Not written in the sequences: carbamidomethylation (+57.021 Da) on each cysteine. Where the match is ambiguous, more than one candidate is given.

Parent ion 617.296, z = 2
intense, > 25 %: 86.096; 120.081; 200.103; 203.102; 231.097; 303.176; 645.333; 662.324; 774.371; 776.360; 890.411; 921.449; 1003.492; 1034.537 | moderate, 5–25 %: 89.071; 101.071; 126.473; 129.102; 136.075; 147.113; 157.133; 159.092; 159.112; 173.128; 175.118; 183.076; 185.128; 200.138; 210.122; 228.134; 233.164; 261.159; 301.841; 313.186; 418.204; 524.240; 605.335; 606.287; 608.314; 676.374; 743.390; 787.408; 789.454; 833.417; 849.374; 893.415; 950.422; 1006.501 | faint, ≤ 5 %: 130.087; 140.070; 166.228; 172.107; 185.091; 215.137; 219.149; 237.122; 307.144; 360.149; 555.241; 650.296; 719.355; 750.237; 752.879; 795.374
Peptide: TELNNPFDQR, probability 99%
Mods: none
Formula: C52H80N16O19
Monoisotopic mass: 1232.5786 Da
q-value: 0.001
Measured neutral mass: 1232.577 Da
Peptide ends: one end was not made by the enzyme
Stretches of unproven order: T1-E2, P6-F7
Peak assignments: y1 175.118 | y2 303.176 | y3 418.204 | y5 662.324 | y6 776.360 | y7 890.411 | y8 1003.492 | b2 231.097 | b5-NH3 555.241 | a2 203.102 | LN-CO internal 200.138 | LN internal 228.134 | immonium L/I 86.096 | immonium Q 101.071 | immonium F 120.081

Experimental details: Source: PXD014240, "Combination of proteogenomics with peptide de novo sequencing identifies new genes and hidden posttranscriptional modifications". Taxon: Sordaria macrospora. Conditions of this sample: strain: R19027 (wild type); genotype: wild type; genome: PRJNA391581; material: mycelium; time: 7 days; medium: BMM liquid medium; method: trypsin digestion, pH 8. The digestion used trypsin.